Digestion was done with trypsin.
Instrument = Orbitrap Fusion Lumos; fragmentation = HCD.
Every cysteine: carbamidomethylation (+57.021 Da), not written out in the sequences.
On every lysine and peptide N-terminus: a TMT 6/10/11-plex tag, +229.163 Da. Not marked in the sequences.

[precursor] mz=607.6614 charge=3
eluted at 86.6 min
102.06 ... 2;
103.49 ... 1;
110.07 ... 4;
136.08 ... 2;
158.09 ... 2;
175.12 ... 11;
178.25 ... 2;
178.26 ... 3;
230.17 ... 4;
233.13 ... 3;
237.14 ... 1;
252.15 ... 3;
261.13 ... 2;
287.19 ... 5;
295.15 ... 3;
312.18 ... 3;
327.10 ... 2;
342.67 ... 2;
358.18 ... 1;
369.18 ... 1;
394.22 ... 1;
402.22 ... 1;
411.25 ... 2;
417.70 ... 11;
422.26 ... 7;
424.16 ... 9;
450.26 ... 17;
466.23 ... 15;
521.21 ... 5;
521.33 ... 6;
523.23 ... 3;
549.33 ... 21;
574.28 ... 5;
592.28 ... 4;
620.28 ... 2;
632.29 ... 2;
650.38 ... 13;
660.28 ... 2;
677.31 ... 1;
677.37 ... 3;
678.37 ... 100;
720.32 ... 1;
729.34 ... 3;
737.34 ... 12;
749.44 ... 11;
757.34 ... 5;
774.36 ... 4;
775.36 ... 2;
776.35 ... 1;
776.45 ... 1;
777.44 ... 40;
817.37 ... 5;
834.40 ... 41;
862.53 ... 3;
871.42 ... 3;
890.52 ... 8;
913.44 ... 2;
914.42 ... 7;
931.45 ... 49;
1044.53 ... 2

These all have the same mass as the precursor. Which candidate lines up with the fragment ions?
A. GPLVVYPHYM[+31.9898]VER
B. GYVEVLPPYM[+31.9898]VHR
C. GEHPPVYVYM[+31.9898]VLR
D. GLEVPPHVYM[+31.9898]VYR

B, peptide GYVEVLPPYM[+31.9898]VHR.

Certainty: 0.90
Annotation:
m/z 175.12: y1
m/z 312.18: y2
m/z 411.25: y3
m/z 574.28: y4
m/z 737.34: y5
m/z 369.18: y5^2+
m/z 834.40: y6
m/z 417.70: y6^2+
m/z 931.45: y7
m/z 466.23: y7^2+
m/z 1044.53: y8
m/z 287.19: b1
m/z 450.26: b2
m/z 549.33: b3
m/z 678.37: b4
m/z 777.44: b5
m/z 890.52: b6
m/z 158.09: y1-NH3
m/z 295.15: y2-NH3
m/z 394.22: y3-NH3
m/z 720.32: y5-NH3
m/z 817.37: y6-NH3
m/z 914.42: y7-NH3
m/z 422.26: a2
m/z 521.33: a3
m/z 650.38: a4
m/z 749.44: a5
m/z 862.53: a6
m/z 233.13: internal-PY-CO
m/z 237.14: internal-VH
m/z 261.13: internal-PY
m/z 327.10: internal-YM[+31.9898]
m/z 358.18: internal-PPY
m/z 424.16: internal-PYM[+31.9898]
m/z 521.21: internal-PPYM[+31.9898]
m/z 523.23: internal-PYM[+31.9898]V
m/z 620.28: internal-PPYM[+31.9898]V
m/z 660.28: internal-PYM[+31.9898]VH
m/z 757.34: internal-PPYM[+31.9898]VH
m/z 102.06: imm E
m/z 110.07: imm H
m/z 136.08: imm Y
m/z 230.17: cleaved tag